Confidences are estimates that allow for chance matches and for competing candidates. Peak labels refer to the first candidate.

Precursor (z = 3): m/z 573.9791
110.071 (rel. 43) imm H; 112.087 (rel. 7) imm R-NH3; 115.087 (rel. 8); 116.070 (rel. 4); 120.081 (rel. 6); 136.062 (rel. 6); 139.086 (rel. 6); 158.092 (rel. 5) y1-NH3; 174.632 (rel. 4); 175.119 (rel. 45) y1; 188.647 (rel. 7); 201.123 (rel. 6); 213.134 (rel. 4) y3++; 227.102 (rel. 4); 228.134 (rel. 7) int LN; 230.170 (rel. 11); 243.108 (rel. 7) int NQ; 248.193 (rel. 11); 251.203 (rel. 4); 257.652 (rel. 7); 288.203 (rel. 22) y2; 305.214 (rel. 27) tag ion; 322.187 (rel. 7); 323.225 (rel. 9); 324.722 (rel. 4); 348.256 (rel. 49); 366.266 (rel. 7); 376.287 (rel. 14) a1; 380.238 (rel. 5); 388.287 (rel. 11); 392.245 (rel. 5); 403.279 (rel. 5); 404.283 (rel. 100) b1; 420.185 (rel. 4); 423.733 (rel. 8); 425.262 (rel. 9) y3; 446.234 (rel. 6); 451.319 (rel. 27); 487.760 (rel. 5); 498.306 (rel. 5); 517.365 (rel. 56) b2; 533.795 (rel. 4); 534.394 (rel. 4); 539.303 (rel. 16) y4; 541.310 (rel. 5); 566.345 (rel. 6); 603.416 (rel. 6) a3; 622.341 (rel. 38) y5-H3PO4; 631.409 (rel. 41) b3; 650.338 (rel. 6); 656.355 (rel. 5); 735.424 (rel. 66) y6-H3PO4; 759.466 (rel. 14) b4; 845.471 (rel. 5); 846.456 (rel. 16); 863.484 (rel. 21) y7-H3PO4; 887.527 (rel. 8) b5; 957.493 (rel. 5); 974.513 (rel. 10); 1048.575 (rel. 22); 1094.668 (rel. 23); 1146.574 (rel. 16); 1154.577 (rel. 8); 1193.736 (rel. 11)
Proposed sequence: [+304.2071]-VLNQQLT[+79.9663]NHIR (99%)
Modifications: a TMTpro tag on the N-terminus and phosphorylation on T7; Molecular formula: C65[13C]7H124N21[15N]2O23P; Mass error: +0.1 ppm; Intensity explained: 59%; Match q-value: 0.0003; Neutral mass: 1718.915 Da; Order taken from the database: L6-T7

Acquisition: Sample species: Rattus norvegicus. Sample details: material: hippocampus; time: aged (70 weeks old at start); extract: phosphopeptide enrichment; tmt mix: ethanol gavage and water gavage rats; fraction: 5. For digestion, trypsin was used. Source instrument: Q Exactive HF.